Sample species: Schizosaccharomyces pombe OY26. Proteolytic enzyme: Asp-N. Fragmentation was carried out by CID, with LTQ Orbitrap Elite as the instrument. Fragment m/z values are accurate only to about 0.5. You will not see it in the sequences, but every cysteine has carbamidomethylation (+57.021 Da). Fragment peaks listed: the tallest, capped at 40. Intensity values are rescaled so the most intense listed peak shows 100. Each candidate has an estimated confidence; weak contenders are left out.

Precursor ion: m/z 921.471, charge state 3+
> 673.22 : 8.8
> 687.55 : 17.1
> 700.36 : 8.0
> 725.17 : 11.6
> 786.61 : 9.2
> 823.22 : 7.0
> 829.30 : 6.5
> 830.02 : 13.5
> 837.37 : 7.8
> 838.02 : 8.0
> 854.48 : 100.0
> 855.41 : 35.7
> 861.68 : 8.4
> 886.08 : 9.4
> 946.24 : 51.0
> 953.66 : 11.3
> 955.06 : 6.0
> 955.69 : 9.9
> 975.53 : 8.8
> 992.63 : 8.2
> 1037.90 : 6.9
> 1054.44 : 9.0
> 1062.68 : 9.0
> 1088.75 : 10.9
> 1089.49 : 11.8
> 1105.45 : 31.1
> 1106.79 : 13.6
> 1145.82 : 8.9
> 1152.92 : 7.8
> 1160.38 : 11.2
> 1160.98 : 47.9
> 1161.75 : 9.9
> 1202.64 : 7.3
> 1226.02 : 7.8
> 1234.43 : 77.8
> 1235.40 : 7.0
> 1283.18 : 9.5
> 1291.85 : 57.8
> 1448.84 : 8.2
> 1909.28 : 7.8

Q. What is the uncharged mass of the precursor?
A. (m/z − 1.00728) × 3 = 2761.391 Da.

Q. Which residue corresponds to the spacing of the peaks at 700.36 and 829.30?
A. gap=128.94; residue=glutamate (E); residue mass=129.04

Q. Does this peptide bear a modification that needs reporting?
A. No reportable modification.

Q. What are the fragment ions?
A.
  700.36 b6
  725.17 b12++
  829.30 b7
  837.37 y7-NH3
  854.48 y7
  855.41 y7 13C
  886.08 y15++
  946.24 b16-H2O++
  953.66 y8
  955.06 b16++
  975.53 b8-NH3
  992.63 b8
  1037.90 b18-H2O++
  1054.44 y9
  1105.45 b9
  1160.98 b20++
  1202.64 b10
  1234.43 b21++
  1448.84 b12

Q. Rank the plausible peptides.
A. {"DLNLDEEYLPFVLFTVPSKVFNY": 0.99}